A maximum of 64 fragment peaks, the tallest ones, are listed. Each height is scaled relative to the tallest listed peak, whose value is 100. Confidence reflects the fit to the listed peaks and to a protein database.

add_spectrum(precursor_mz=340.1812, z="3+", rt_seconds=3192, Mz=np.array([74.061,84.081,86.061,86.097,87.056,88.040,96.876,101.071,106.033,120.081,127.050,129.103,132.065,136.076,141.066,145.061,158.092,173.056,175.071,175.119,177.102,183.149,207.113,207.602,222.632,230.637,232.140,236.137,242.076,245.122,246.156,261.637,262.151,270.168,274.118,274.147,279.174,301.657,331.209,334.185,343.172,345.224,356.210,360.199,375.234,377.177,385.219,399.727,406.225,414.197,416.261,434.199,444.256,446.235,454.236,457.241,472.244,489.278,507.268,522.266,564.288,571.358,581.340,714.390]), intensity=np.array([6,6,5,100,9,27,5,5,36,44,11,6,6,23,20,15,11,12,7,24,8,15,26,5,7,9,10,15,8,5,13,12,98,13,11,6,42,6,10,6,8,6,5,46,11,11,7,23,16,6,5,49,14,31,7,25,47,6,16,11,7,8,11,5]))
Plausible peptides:
1) LRDSIGDSR - confident
Calculated mass: 1017.5203 Da
Explained intensity: 32%
Bonds covered: 6 of 8
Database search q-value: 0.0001
Measured neutral mass: 1017.522 Da
Interpreted peaks:
mz,ion
86.097,imm(L/I)
88.040,imm(D)
158.092,y1-NH3
175.119,y1
245.122,y2-NH3
262.151,y2
274.147,y5^2
377.177,y3
385.219,b3
414.197,b8-NH3^2
434.199,y4
454.236,b4-H2O

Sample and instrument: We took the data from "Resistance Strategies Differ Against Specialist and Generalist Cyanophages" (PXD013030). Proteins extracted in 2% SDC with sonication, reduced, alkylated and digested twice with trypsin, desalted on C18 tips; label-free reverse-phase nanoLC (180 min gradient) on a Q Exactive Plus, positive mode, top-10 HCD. Proteins were digested with trypsin. These are HCD spectra.